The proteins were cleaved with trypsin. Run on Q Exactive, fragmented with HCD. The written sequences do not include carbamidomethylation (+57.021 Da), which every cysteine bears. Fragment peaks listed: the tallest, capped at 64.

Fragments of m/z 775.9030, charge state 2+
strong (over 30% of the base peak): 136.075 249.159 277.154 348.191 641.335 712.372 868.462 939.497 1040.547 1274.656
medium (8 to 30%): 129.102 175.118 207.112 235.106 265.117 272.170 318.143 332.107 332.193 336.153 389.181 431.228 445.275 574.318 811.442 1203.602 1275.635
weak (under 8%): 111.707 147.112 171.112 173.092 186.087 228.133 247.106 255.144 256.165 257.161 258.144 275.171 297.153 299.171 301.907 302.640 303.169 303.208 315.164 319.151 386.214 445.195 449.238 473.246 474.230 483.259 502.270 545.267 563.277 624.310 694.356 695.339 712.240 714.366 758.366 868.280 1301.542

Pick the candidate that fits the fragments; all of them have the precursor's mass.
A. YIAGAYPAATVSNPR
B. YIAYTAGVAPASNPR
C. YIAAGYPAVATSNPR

B: YIAYTAGVAPASNPR.

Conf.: confident
Peak identities:
- imm Y, 136.075
- int. VA, 171.112
- int. TA, 173.092
- y1, 175.118
- int. AY-CO, 207.112
- int. AGV, 228.133
- int. AY, 235.106
- int. YT-H2O, 247.106
- a2, 249.159
- y2-NH3, 255.144
- int. YT, 265.117
- y2, 272.170
- b2, 277.154
- int. AGVA, 299.171
- int. AYT-H2O, 318.143
- int. AYT, 336.153
- b3, 348.191
- y3, 386.214
- int. IAYT, 449.238
- y4, 473.246
- y6-NH3, 624.310
- y6, 641.335
- y7-NH3, 695.339
- y7, 712.372
- y8, 811.442
- y9, 868.462
- y10, 939.497
- y11, 1040.547
- y12, 1203.602
- y13, 1274.656